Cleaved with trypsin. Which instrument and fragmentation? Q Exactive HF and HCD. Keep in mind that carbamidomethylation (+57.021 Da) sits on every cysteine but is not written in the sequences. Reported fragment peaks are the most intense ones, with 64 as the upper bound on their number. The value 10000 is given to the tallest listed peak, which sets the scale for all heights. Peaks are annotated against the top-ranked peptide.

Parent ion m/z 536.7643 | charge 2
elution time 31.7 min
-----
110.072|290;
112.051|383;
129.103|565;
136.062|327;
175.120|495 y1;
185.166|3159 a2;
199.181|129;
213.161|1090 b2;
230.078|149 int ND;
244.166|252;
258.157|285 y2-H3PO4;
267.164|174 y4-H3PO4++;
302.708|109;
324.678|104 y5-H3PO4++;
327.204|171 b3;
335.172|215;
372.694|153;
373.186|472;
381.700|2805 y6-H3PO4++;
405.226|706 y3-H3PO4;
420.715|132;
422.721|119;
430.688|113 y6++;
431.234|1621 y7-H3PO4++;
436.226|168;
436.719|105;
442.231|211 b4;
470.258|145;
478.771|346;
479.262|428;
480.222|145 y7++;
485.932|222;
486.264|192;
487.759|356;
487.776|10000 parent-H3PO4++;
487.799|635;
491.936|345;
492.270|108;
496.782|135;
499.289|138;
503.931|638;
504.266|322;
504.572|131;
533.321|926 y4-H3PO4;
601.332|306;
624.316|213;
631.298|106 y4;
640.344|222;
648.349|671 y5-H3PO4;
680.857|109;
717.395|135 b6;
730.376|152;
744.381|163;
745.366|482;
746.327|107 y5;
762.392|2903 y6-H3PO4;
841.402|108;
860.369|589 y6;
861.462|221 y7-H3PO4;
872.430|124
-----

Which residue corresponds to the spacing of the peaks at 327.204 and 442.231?
The residue mass of aspartate (D) is 115.027, which matches the gap of 115.027.

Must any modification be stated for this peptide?
Yes, report phosphorylation on T7.

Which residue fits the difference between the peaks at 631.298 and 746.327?
Measured gap 115.029 versus residue mass 115.027: a match to aspartate (D).

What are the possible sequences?
LVNDKFT[Phospho]R (0.99)

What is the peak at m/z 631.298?
m/z 631.298 = y4; the last 4 residues (KFTR), charge 1+.